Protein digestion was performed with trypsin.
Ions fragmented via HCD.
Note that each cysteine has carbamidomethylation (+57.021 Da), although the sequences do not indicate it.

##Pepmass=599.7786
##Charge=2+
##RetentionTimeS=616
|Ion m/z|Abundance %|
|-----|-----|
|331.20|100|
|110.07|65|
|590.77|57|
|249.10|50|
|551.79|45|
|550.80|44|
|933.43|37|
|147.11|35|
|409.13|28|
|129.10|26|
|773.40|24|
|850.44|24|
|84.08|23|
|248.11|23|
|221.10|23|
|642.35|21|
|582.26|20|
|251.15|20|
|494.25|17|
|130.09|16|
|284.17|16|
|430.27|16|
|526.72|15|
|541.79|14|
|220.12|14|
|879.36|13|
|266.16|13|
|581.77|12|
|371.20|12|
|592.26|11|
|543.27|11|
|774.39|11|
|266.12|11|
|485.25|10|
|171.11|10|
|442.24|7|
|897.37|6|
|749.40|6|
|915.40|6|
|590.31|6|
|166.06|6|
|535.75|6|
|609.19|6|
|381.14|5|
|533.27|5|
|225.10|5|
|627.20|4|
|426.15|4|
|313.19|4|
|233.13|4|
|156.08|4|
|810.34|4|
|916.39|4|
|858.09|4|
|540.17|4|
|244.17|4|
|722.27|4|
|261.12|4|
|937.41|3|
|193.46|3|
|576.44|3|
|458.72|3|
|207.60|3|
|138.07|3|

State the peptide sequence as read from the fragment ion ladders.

The precursor's neutral mass is 1197.543 Da, given m/z 599.7786 and charge 2+.

The y ladder begins at 19.018 (water plus a proton) and is read from the C-terminus:
y1 147.11: +128.09 = K
y2 284.17: +137.06 = H
y3 371.20: +87.03 = S
y4 442.24: +71.04 = A
y6 642.35: +200.11 = maybe L/I + S, or T + V; order not shown
y7 773.40: +131.05 = M
y8 933.43: +160.03 = C(+57.02)
From the end of the y ladder to the whole peptide (MH+): 265.12 = maybe H + Q; order not shown

b ladder as read from the N-terminus, with a proton (1.007) as the base:
b2 266.12: +265.11 = maybe H + Q; order not shown
b3 426.15: +160.03 = C(+57.02)

Together the steps give {265.11}CM{200.11}ASHK, with each open stretch written as its mass.

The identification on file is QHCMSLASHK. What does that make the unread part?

- QH: calculated 265.117, observed 265.11
- SL: calculated 200.116, observed 200.11
Its calculated mass is 1197.538 Da, and the precursor gives 1197.543.

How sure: 99%
Interpreted peaks: 147.11 is y1; 284.17 is y2; 371.20 is y3; 442.24 is y4; 642.35 is y6; 773.40 is y7; 933.43 is y8; 535.75 is y9++; 266.12 is b2; 426.15 is b3; 526.72 is b9++; 129.10 is y1-H2O; 130.09 is y1-NH3; 266.16 is y2-H2O; 916.39 is y8-NH3; 248.11 is b2-H2O; 249.10 is b2-NH3; 409.13 is b3-NH3; 540.17 is b4-NH3; 627.20 is b5-NH3; 810.34 is b7-H2O; 897.37 is b8-H2O; 590.77 is p-H2O++; 225.10 is int. SH; 84.08 is K-NH3 immonium; 110.07 is H immonium